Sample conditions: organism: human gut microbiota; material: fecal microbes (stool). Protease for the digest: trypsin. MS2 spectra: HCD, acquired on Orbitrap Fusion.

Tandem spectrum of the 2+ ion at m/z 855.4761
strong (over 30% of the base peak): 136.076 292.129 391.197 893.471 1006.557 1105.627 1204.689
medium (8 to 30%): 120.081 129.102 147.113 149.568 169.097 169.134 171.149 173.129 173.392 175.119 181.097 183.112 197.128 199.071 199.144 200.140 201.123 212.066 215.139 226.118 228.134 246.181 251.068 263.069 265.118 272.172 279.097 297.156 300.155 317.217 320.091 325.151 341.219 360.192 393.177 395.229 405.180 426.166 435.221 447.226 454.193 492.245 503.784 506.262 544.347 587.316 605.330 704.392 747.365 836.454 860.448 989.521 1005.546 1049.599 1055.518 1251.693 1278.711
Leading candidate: LTYQVVLGEYNLAVK, 99%
PTMs: none
Formula: C80H128N18O23
Error: -1.4 ppm
Observed mass: 1708.938 Da
Fragment ions: 129.102 (y1-H2O), 136.076 (imm Y), 147.113 (y1), 171.149 (internal VV-CO), 197.128 (b2-H2O), 199.144 (internal VV), 200.140 (internal QV-CO), 215.139 (b2), 228.134 (internal QV), 246.181 (y2), 265.118 (internal TY), 292.129 (internal YQ), 300.155 (internal LGE), 317.217 (y3), 360.192 (b3-H2O), 391.197 (internal YQV), 393.177 (internal TYQ), 492.245 (internal TYQV), 503.784 (y9++), 506.262 (b4), 544.347 (y5), 587.316 (b5-H2O), 605.330 (b5), 704.392 (b6), 836.454 (y7), 893.471 (y8), 989.521 (y9-NH3), 1006.557 (y9), 1105.627 (y10), 1204.689 (y11)